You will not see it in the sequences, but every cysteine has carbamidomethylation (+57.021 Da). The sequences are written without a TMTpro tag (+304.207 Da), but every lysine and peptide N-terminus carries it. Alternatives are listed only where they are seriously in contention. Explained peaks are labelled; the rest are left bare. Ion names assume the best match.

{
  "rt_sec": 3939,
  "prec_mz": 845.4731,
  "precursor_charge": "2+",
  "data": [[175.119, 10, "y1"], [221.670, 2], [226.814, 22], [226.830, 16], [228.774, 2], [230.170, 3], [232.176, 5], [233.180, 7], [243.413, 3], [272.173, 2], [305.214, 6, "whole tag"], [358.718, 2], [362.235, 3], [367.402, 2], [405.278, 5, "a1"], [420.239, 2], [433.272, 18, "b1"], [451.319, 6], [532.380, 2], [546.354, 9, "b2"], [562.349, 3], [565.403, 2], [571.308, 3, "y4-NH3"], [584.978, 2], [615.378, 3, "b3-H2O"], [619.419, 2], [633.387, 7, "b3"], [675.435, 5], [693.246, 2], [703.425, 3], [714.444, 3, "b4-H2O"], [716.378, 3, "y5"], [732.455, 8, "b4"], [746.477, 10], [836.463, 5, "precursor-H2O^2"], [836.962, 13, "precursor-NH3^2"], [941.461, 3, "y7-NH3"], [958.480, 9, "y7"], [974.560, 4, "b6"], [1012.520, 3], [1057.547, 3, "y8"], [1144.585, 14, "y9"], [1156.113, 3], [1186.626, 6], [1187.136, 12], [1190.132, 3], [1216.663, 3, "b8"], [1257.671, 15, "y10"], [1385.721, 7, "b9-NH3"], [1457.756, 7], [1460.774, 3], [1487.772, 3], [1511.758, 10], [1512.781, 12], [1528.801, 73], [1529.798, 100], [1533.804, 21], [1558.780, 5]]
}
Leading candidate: QLSVNQQNWLR
Estimated confidence: almost certain
Other candidates: none
PTMs: only the fixed ones; Formula: C68[13C]7H121N21[15N]2O21; Monoisotopic mass: 1688.9283 Da; Error: +2.0 ppm; Backbone bonds with an ion: 7 of 10; Precursor neutral mass: 1688.932 Da; Stretches of unproven order: N5-Q6, Q7-N8, W9-L10

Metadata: Proteins were subjected to digestion with trypsin. Instrument for these spectra: Orbitrap Fusion Lumos.